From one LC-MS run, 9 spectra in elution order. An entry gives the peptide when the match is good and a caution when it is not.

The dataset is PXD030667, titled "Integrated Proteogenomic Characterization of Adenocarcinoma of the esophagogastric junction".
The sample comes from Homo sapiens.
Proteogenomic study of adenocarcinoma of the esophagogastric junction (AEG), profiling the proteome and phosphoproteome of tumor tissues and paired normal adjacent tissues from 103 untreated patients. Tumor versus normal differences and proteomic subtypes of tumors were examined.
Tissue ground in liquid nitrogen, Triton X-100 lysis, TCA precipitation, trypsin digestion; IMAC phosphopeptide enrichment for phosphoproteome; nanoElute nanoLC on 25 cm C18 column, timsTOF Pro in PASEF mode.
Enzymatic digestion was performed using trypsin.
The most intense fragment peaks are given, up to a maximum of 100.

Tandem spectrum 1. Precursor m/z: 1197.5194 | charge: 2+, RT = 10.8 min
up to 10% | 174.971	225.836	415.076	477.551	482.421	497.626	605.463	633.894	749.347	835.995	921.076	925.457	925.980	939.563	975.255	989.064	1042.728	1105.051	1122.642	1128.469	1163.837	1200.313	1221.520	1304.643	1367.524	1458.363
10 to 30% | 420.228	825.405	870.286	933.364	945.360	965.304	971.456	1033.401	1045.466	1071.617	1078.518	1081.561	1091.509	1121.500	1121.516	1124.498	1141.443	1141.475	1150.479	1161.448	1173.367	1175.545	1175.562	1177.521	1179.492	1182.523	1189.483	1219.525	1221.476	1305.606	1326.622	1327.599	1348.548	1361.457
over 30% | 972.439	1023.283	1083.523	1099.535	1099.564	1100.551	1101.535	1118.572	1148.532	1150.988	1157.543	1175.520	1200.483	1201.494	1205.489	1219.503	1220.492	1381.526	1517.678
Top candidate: no confident match

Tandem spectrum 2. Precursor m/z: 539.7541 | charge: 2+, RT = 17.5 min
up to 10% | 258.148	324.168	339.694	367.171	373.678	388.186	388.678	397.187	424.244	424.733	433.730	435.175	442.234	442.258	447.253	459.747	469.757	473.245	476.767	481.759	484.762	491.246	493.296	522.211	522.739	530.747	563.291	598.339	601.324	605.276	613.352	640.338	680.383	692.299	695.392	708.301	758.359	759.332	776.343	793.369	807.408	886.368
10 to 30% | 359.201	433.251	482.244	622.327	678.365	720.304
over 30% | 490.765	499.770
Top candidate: DGLPRT[+79.9663]PSR [favoured]
Matched peaks:
y3: 359.20
y6-H2O^2+: 388.19
y6-NH3^2+: 388.68
y6^2+: 397.19
y8-H3PO4^2+: 433.25
int(PRT[+79.9663]): 435.18
y4-H3PO4: 442.23
y8^2+: 482.24
p-H3PO4^2+: 490.77
y4-H2O: 522.21
p-H2O^2+: 530.75
y5-H3PO4: 598.34
b6-H3PO4: 622.33
y6-H3PO4: 695.39
b6: 720.30
y6-NH3: 776.34
y6: 793.37
b8-H2O: 886.37

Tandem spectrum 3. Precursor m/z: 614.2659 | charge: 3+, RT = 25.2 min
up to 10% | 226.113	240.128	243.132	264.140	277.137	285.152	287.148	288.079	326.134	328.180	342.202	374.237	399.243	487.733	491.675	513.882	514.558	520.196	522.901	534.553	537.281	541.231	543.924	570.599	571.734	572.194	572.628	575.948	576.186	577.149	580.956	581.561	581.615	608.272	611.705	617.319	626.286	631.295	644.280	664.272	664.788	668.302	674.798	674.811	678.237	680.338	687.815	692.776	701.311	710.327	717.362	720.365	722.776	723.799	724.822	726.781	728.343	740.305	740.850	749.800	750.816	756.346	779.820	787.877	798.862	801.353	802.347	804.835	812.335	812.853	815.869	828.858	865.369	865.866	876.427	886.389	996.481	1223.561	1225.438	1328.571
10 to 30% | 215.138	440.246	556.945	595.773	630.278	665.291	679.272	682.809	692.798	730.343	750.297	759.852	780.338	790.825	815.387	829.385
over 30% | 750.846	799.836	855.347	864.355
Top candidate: unknown

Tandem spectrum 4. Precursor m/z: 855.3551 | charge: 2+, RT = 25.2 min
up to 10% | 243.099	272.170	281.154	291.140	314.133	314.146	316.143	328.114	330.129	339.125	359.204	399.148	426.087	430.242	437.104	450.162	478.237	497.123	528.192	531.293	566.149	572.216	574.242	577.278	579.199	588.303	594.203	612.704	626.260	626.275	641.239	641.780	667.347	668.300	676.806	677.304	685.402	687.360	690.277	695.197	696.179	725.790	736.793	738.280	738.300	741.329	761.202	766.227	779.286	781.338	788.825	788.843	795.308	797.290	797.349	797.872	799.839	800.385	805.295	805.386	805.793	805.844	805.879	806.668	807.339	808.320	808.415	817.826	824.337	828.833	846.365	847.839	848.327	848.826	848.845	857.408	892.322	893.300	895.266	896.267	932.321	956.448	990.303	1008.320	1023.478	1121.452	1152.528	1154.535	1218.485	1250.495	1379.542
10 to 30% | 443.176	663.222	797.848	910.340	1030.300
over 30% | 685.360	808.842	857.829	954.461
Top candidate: unassigned

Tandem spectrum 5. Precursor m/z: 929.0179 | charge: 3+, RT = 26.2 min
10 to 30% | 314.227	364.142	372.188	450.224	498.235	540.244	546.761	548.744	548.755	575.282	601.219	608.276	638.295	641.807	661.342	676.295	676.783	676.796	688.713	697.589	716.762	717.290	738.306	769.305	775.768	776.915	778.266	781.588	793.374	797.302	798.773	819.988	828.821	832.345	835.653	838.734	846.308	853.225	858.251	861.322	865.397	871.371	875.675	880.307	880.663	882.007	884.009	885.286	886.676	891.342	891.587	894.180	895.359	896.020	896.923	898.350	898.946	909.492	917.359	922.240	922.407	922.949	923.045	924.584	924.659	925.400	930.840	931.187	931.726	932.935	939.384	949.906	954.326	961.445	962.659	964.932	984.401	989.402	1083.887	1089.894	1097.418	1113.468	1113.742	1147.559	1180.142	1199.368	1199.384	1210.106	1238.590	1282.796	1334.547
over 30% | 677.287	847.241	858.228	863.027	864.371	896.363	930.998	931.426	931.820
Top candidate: no confident match

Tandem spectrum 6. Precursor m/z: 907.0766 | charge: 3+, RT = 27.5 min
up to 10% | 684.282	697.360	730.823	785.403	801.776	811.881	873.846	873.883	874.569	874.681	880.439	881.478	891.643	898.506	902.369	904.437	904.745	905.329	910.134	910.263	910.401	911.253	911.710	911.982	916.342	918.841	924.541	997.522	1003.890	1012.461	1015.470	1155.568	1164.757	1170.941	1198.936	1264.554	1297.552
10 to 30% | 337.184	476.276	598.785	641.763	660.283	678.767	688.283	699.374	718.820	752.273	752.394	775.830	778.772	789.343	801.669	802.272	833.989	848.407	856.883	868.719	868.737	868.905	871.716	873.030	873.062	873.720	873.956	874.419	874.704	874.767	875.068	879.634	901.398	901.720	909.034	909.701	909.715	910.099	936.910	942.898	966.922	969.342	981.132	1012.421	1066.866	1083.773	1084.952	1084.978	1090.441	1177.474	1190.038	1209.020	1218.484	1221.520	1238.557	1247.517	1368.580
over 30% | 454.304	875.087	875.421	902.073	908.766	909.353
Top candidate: no reliable match

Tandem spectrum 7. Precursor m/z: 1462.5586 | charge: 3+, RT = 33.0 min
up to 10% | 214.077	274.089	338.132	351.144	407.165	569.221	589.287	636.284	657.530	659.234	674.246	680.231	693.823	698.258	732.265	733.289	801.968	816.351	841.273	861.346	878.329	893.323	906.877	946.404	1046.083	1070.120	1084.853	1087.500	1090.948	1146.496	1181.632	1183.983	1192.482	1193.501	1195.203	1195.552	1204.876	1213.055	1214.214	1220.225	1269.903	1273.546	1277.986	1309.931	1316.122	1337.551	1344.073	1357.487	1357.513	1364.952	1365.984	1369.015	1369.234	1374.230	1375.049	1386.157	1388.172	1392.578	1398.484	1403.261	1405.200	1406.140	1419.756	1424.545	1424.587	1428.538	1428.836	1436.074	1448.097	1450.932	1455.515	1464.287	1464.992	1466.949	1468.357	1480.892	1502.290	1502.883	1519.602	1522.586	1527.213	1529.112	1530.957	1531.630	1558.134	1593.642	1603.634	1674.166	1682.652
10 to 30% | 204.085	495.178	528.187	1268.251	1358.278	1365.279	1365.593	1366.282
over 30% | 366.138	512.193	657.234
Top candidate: unassigned

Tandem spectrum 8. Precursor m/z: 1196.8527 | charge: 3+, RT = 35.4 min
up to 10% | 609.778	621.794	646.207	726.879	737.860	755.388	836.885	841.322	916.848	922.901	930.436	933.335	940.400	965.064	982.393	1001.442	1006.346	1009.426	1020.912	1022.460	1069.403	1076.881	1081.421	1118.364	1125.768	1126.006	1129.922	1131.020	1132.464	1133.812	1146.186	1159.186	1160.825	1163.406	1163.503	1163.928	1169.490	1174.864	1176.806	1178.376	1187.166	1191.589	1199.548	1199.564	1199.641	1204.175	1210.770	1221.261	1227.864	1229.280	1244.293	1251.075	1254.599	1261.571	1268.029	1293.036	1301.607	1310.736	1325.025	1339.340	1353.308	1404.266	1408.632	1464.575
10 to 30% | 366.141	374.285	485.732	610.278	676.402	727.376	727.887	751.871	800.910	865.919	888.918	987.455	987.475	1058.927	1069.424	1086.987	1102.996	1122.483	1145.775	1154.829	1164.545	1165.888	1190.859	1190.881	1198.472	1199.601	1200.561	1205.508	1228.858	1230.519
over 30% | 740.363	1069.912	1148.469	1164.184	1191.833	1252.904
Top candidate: no reliable match

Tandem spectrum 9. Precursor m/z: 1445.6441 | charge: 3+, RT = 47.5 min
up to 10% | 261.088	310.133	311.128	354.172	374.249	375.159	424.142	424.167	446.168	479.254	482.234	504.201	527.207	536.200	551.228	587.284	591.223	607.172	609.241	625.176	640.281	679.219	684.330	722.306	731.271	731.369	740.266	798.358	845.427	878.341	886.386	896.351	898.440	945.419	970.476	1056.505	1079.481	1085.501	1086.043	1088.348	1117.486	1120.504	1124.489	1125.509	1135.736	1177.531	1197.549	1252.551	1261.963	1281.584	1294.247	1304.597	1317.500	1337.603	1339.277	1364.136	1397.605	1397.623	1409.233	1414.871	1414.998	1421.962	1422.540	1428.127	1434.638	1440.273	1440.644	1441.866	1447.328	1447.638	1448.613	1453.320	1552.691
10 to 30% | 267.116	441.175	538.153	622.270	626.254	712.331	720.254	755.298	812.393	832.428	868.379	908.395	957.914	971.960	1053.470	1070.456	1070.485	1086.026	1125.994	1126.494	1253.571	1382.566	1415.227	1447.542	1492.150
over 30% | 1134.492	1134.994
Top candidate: not identified